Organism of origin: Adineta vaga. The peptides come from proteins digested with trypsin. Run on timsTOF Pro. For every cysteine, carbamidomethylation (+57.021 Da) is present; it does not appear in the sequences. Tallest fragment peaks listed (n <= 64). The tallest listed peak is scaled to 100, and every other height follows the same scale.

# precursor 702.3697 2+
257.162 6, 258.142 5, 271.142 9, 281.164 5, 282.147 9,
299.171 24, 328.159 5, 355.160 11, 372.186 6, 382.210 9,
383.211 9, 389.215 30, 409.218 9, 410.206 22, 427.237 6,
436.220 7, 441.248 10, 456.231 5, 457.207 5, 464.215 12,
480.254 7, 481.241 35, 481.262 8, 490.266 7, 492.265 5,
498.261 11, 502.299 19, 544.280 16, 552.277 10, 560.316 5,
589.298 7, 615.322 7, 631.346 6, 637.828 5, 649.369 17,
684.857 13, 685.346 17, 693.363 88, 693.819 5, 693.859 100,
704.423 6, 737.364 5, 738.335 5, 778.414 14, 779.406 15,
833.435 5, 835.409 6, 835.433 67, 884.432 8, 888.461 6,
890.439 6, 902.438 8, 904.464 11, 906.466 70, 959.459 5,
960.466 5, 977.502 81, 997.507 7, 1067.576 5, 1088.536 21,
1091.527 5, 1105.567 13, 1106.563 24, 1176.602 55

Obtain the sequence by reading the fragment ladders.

With a charge of 2+, the precursor at m/z 702.3697 amounts to 1402.725 Da as a neutral molecule.

y ladder (C-terminus first), start = water + proton (19.018):
y? 389.215: +370.197 = an unread stretch
y? 502.299: +113.084 = L/I
y? 649.369: +147.070 = F
y? 778.414: +129.045 = E
y? 835.433: +57.019 = G
y? 906.466: +71.033 = A
y? 977.502: +71.036 = A
y? 1105.567: +128.065 = Q
y? 1176.602: +71.035 = A
Last y -> MH+ (whole peptide): 227.13 = perhaps A + R, or L/I + N, or Q + V (order unknown)

b fragments, read from the N-terminus, starting with one proton (1.007):
b? 299.171: +298.164 = an unread stretch
b? 427.237: +128.066 = Q
b? 498.261: +71.024 = A
b? 902.438: +404.177 = an unread stretch

The steps fix <227.13>AQAAGEFL<370.197>, where a mass stands for residues that they leave open. Leu and Ile weigh the same, so both are written L.

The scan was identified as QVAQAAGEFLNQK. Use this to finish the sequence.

227.13 = QV (calculated 227.127)
370.197 = NQK (calculated 370.196)
Peptide mass: 1402.720 Da (calculated).

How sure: very high, 99%
Fragment matches:
ion	m/z
y2-H2O	257.162
y2-NH3	258.142
internal-AQA	271.142
b3-H2O	281.164
b3-NH3	282.147
b3	299.171
internal-QAAG	328.159
y3-NH3	372.186
y3	389.215
b4-H2O	409.218
b4-NH3	410.206
b4	427.237
b5-H2O	480.254
b5-NH3	481.241
b5	498.261
y4	502.299
y10-H2O^2+	544.280
b6-NH3	552.277
y5	649.369
precursor-H2O^2+	693.363
precursor-NH3^2+	693.859
b8-H2O	737.364
b8-NH3	738.335
y6	778.414
y7	835.433
b9-H2O	884.432
y8-H2O	888.461
b9	902.438
y8	906.466
y9	977.502
b10-H2O	997.507
y10-NH3	1088.536
y10	1105.567
y11	1176.602